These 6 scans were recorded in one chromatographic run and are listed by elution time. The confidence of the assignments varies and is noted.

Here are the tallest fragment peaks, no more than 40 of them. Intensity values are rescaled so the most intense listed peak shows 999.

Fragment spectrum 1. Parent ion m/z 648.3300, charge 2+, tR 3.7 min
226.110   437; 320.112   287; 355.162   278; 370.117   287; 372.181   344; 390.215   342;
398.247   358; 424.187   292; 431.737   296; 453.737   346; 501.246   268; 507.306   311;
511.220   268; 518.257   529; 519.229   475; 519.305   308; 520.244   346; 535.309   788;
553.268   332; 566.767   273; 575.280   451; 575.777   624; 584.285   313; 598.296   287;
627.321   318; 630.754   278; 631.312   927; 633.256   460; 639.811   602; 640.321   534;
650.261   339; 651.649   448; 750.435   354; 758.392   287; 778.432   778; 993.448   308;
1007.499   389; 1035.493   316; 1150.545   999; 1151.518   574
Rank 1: RLQHLEEENK 95%
Monoisotopic mass: 1294.6630 Da; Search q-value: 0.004; Stretches of unproven order: R1-Q3, L5-E6
Peak assignments:
519.229	y(4)
398.247	b(3)
535.309	b(4)
453.737	b(7)^2+
1035.493	b(8)
518.257	b(8)^2+
575.280	b(9)^2+
372.181	y(3)-18
566.767	b(9)-17^2+
507.306	a(4)
639.811	precursor-17^2+
575.777	b(9)^2+ iso1

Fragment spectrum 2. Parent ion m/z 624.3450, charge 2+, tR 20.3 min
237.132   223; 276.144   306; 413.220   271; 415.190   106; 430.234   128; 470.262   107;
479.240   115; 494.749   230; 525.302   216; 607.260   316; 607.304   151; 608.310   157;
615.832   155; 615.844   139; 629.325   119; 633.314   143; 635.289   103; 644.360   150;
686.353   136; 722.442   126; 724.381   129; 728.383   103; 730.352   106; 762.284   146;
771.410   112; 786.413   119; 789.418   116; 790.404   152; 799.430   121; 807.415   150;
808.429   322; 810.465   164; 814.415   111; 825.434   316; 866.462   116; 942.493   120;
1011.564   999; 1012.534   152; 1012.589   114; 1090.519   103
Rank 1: HVTTSVVTYLK 90%
Monoisotopic mass: 1246.6921 Da; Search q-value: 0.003; Stretches of unproven order: H1-V2, T3-S5, L10-K11
Peak assignments:
722.442	y(6)
1011.564	y(9)
237.132	b(2)
724.381	b(7)
825.434	b(8)
413.220	b(8)^2+
494.749	b(9)^2+
607.304	b(6)-18
807.415	b(8)-18
615.844	precursor-17^2+

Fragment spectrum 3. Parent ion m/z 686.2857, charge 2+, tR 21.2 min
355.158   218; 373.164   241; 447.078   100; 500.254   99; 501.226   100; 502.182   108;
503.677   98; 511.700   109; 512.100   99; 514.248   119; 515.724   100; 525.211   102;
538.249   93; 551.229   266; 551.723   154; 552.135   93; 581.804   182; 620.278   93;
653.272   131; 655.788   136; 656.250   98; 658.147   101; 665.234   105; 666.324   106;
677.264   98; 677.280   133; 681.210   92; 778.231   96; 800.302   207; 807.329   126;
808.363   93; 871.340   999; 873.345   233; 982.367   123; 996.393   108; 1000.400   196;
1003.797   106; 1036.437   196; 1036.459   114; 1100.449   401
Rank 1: DGVTQAM(+15.99)DEFDK 90%
Monoisotopic mass: 1370.5660 Da; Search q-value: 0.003; Stretches of unproven order: D1-V3, E9-K12
Peak assignments:
538.249	y(4)
653.272	y(5)
800.302	y(6)
871.340	y(7)
1100.449	y(9)
373.164	b(4)
501.226	b(5)
982.367	y(8)-17
355.158	b(4)-18
677.280	precursor-18^2+

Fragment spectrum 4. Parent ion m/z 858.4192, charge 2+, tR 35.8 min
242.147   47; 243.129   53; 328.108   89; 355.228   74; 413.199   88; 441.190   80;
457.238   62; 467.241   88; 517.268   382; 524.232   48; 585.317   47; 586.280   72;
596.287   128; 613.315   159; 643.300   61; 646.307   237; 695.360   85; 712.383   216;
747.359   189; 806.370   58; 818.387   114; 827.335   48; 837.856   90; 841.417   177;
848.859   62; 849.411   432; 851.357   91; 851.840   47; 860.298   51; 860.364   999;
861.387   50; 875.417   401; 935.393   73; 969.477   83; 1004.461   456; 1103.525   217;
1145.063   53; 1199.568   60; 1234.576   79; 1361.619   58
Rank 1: QLLEEVEGATEPTGSR 99%
Monoisotopic mass: 1714.8374 Da; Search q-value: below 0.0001; Stretches of unproven order: Q1-L2, P12-R16
Peak assignments:
517.268	y(5)
646.307	y(6)
747.359	y(7)
818.387	y(8)
875.417	y(9)
1004.461	y(10)
1103.525	y(11)
1361.619	y(13)
242.147	b(2)
355.228	b(3)
613.315	b(5)
712.383	b(6)
841.417	b(7)
969.477	b(9)
1199.568	b(11)
467.241	b(4)-17
596.287	b(5)-17
695.360	b(6)-17
585.317	a(5)
849.411	precursor-18^2+

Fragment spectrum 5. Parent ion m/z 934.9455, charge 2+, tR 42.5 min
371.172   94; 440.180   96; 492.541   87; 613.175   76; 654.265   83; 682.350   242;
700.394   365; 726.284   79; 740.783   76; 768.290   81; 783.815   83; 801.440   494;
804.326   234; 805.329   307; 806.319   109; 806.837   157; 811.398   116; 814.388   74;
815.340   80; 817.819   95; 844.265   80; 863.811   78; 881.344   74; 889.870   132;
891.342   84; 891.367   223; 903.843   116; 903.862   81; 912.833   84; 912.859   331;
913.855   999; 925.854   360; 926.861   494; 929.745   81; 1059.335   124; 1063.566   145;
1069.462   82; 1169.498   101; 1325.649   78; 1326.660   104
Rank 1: GTQEQDFYVTPETVVR 90%
Monoisotopic mass: 1867.8952 Da; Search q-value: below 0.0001; Stretches of unproven order: G1-Q5, D6-F7, Y8-V9, P11-R16
Peak assignments:
700.394	y(6)
801.440	y(7)
1063.566	y(9)
1325.649	y(11)
806.319	b(7)
1169.498	b(10)
1326.660	y(11) iso1

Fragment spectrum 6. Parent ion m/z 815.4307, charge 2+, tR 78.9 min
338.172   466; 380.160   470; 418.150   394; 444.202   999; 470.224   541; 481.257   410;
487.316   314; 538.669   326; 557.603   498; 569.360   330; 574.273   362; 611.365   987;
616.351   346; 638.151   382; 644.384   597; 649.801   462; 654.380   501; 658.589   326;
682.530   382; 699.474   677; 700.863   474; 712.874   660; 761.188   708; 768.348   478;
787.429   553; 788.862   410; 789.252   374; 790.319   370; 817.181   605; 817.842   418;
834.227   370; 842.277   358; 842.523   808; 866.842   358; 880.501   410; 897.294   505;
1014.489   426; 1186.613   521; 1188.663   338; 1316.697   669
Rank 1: NSIESAADLLEQIVK 60%; alternatively none of these 40%
Peak assignments:
487.316	y(4)
842.523	y(7)
444.202	b(4)

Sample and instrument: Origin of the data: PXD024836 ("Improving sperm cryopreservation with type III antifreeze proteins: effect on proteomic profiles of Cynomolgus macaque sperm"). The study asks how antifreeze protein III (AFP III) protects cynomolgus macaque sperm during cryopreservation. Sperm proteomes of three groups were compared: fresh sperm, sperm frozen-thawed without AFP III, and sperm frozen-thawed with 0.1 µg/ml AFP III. Sample conditions: organism: Macaca fascicularis; material: sperm. Protease used: trypsin. Instrument for these spectra: timsTOF Pro.